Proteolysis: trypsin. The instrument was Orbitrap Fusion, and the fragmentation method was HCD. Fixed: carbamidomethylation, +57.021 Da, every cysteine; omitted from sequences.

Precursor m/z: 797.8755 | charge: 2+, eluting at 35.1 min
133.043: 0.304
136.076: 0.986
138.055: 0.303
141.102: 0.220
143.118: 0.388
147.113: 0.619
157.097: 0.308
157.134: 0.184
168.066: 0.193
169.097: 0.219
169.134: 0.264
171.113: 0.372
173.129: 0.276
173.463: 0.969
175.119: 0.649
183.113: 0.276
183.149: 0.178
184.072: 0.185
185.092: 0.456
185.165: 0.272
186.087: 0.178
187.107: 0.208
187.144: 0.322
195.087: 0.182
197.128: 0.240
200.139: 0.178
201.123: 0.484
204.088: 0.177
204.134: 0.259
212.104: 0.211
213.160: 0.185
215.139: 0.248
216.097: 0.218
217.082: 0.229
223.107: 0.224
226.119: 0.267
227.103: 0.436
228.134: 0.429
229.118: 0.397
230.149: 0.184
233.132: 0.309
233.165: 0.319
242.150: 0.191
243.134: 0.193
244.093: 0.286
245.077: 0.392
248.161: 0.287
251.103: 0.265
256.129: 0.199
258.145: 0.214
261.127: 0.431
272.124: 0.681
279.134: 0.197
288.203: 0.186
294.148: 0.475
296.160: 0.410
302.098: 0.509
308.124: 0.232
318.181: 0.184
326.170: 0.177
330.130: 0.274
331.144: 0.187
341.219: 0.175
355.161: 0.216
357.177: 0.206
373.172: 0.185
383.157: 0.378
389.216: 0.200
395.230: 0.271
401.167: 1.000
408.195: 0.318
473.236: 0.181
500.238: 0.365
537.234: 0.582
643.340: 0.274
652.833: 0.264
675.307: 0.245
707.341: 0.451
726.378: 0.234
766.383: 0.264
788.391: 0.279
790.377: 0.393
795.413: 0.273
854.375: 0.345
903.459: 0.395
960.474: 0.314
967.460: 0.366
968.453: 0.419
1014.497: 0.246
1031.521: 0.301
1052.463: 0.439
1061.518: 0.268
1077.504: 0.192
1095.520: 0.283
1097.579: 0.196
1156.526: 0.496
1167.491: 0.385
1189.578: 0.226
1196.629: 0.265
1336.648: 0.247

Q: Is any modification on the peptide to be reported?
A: Yes, the peptide bears oxidation on M8 and oxidation on M14.

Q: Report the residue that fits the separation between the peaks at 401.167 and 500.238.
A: A gap of 99.071 fits valine (V), residue mass 99.068.

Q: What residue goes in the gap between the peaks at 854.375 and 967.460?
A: Gap of 113.085 observed, consistent with residue mass 113.084 for leucine or isoleucine (L/I).

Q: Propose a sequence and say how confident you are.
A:
- VGDEVQIM[Oxidation]GLGADM[Oxidation]K [confident, 99%]

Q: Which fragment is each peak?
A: 147.113: y1 +K; 294.148: y2 +M[Oxidation]; 537.234: y5 +GAD; 707.341: y7 +GL; 854.375: y8 +M[Oxidation]; 967.460: y9 +I; 1095.520: y10 +Q; 157.097: b2 +VG; 272.124: b3 +D; 401.167: b4 +E; 500.238: b5 +V; 230.149: y2-CH4SO; 473.236: y5-CH4SO; 643.340: y7-CH4SO; 790.377: y8-CH4SO; 903.459: y9-CH4SO; 1031.521: y10-CH4SO; 1077.504: y10-H2O; 383.157: b4-H2O; 373.172: a4

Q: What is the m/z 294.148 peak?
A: That's y2 at m/z 294.148, in other words the last 2 residues (MK), charge 1+.

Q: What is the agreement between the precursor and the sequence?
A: Theoretical m/z = 797.8762, thus error = -0.9 ppm.

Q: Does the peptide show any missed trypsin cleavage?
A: Zero missed sites.